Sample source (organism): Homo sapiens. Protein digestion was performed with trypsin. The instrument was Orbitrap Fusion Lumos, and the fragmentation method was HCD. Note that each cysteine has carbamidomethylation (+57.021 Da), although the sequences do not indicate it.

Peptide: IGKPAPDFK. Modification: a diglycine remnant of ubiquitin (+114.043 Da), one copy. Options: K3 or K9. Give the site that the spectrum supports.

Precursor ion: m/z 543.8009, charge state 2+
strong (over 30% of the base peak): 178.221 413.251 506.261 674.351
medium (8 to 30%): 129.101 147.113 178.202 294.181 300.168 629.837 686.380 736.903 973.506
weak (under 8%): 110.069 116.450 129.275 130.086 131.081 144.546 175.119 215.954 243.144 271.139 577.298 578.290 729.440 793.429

Evidence: b3 at 413.251, y4 at 506.261 and y6 at 674.351. Fits K3. Does not fit K9. The modification is placed on K3, which gives IGK(gg)PAPDFK.

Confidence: 0.99
Peak annotations: 147.113 = y1 +K; 294.181 = y2 +F; 506.261 = y4 +PD; 577.298 = y5 +A; 674.351 = y6 +P; 973.506 = y8 +GK(gg); 413.251 = b3 +IGK(gg); 129.101 = y1-H2O; 130.086 = y1-NH3; 300.168 = internal GK(gg)